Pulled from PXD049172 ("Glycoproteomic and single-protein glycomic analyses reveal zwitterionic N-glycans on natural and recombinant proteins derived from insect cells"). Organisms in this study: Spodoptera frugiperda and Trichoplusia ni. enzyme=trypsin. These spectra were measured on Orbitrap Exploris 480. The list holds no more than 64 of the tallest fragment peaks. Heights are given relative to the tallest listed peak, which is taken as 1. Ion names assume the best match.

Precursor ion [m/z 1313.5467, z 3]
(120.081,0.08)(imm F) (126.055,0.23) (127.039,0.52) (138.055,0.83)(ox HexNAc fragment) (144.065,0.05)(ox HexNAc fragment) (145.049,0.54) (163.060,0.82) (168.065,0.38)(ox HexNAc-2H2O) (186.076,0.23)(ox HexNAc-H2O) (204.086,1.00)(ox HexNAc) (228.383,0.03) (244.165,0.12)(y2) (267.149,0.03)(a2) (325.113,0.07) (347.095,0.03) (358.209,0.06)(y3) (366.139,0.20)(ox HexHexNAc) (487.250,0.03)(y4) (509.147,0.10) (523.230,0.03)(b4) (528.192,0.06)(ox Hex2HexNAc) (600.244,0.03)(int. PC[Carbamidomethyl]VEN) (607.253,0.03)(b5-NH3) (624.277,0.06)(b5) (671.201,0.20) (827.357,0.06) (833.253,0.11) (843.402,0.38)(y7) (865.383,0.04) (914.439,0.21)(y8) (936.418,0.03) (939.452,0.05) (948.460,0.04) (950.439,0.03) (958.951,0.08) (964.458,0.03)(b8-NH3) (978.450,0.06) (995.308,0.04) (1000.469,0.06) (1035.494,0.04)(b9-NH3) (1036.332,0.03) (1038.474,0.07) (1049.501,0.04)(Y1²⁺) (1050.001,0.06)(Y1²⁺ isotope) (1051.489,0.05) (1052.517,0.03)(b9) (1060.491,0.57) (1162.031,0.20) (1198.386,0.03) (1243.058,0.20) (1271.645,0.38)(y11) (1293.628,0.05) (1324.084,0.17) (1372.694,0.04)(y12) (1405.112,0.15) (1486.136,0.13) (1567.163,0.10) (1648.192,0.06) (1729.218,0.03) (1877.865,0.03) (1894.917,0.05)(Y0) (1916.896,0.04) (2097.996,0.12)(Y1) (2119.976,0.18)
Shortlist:
- FFNNTPLFAPC[Carbamidomethyl]VENPK, glycosylated (about 2044 Da of glycan, composition uncertain)	probable, 90%
Neutral mass: 3937.618 Da